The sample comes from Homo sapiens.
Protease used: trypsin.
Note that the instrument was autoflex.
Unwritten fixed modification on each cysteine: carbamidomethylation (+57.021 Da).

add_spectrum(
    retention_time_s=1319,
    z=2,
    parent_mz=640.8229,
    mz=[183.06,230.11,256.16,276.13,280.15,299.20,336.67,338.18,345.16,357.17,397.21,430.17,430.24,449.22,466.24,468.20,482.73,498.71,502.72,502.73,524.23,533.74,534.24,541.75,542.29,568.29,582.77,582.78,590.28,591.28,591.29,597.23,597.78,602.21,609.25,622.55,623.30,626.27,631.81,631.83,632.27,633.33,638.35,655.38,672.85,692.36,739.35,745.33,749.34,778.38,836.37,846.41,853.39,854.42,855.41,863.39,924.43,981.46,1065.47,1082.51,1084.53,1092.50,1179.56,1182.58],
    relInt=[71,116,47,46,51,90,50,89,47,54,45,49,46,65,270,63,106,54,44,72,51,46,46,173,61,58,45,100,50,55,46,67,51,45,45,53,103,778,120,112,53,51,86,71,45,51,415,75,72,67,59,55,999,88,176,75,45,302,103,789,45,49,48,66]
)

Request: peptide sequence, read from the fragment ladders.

For precursor m/z 640.8229 and charge 2+: neutral mass 1279.631 Da.

y ladder (C-terminus first), start = water + proton (19.018):
y2 338.18: +319.16 = a mass that would fit R + Y
y3 466.24: +128.06 = Q
y4 626.27: +160.03 = C(+57.02)
y5 739.35: +113.08 = L/I
y6 853.39: +114.04 = N
y7 981.46: +128.07 = Q
y8 1082.51: +101.05 = T
Difference between MH+ and the last y ion: 198.13 = a mass that would fit V + V

b ladder as read from the N-terminus, with a proton (1.007) as the base:
b? 542.29: +541.28 = a gap, not read here
b? 655.38: +113.09 = L/I

What the steps support is {198.13}TQNLCQ{319.16}; they leave the rest open. L = Leu or Ile.

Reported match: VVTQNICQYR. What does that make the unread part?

198.13: VV, 198.137 by calculation
319.16: YR, 319.164 by calculation
The whole peptide comes to 1279.634 Da, against 1279.631 measured.

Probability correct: 0.99
Annotated peaks: int TQ (230.11), y2 (338.18), y3-NH3 (449.22), y3 (466.24), y7-NH3 2+ (482.73), y8 2+ (541.75), b5 (542.29), y9-NH3 2+ (582.78), y9 2+ (591.29), y4-NH3 (609.25), y4 (626.27), parent-H2O 2+ (631.81), b6-NH3 (638.35), b6 (655.38), y5 (739.35), y6-NH3 (836.37), y6 (853.39), y7 (981.46), y8-NH3 (1065.47), y8 (1082.51)